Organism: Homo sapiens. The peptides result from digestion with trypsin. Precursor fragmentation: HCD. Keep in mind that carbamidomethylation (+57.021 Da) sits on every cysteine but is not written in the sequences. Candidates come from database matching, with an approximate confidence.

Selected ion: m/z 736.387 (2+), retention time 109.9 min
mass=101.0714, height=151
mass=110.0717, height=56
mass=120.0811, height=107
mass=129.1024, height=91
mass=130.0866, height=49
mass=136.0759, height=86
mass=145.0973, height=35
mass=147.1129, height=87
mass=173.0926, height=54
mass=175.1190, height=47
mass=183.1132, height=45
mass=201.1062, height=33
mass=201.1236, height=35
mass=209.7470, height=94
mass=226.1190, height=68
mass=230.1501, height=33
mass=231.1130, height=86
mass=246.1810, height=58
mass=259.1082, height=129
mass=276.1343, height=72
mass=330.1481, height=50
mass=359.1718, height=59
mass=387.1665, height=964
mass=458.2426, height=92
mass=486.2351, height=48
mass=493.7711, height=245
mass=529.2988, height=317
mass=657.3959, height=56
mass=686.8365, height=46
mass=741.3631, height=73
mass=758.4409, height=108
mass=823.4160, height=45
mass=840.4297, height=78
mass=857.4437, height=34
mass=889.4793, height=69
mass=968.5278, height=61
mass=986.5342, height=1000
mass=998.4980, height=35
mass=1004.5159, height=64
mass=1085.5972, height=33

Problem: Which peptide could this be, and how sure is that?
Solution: [Gln->pyro-Glu]-QFQVPMTKPGEVK (prob. 0.99)

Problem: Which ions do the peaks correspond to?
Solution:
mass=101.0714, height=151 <imm(Q)>
mass=110.0717, height=56 <?>
mass=120.0811, height=107 <imm(F)>
mass=129.1024, height=91 <y1-H2O>
mass=130.0866, height=49 <y1-NH3>
mass=136.0759, height=86 <?>
mass=145.0973, height=35 <?>
mass=147.1129, height=87 <y1>
mass=173.0926, height=54 <?>
mass=175.1190, height=47 <?>
mass=183.1132, height=45 <?>
mass=201.1062, height=33 <?>
mass=201.1236, height=35 <?>
mass=209.7470, height=94 <?>
mass=226.1190, height=68 <?>
mass=230.1501, height=33 <internal TK>
mass=231.1130, height=86 <a2>
mass=246.1810, height=58 <y2>
mass=259.1082, height=129 <b2>
mass=276.1343, height=72 <internal FQ>
mass=330.1481, height=50 <internal PMT>
mass=359.1718, height=59 <a3>
mass=387.1665, height=964 <b3>
mass=458.2426, height=92 <a4>
mass=486.2351, height=48 <b4>
mass=493.7711, height=245 <y9²⁺>
mass=529.2988, height=317 <y5>
mass=657.3959, height=56 <y6>
mass=686.8365, height=46 <?>
mass=741.3631, height=73 <?>
mass=758.4409, height=108 <y7>
mass=823.4160, height=45 <?>
mass=840.4297, height=78 <?>
mass=857.4437, height=34 <?>
mass=889.4793, height=69 <y8>
mass=968.5278, height=61 <y9-H2O>
mass=986.5342, height=1000 <y9>
mass=998.4980, height=35 <?>
mass=1004.5159, height=64 <?>
mass=1085.5972, height=33 <y10>

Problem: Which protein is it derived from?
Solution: Ferroxidase HEPHL1 (HEPHL1, Q6MZM0), residues 850 to 862.